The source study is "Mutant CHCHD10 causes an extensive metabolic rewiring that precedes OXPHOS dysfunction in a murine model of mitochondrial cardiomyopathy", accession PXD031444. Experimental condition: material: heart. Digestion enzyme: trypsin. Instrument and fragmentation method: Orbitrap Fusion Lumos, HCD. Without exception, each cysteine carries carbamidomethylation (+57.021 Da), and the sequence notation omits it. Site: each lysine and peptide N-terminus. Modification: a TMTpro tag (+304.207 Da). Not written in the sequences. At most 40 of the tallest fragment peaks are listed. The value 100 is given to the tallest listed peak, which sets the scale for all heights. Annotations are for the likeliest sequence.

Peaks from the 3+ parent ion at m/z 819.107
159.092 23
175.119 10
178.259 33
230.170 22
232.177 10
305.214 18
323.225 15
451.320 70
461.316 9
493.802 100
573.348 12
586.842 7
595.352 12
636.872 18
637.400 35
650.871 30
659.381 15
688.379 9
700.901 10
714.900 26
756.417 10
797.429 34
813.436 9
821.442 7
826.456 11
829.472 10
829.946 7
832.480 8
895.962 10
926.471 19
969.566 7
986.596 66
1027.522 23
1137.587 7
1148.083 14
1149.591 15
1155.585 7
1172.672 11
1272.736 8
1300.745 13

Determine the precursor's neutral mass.
Evaluating 3 × (m/z − 1.00728) gives 2454.299 Da.

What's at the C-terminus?
Lysine [K].

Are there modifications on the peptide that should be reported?
No modifications to list.

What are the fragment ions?
451.320 -> y1 +K | 637.400 -> y2 +W | 797.429 -> y3 +C | 926.471 -> y4 +E | 1027.522 -> y5 +T | 1155.585 -> y6 +Q | 461.316 -> b1 +R | 986.596 -> b6 | 493.802 -> b6(2+) | 1172.672 -> b7 +W | 586.842 -> b7(2+) | 1300.745 -> b8 +Q | 650.871 -> b8(2+) | 714.900 -> b9(2+) +Q | 829.946 -> b11(2+) +TE | 969.566 -> b6-NH3 | 756.417 -> b10-H2O(2+) | 1272.736 -> a8 | 813.436 -> precursor-NH3(3+) | 159.092 -> imm. W | 305.214 -> tag ion

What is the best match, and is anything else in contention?
* RPTVLDWQQTECWK (confidence 99%)

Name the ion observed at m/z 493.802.
The signal at m/z 493.802 is annotated b6(2+): the first 6 residues (RPTVLD), charge 2+.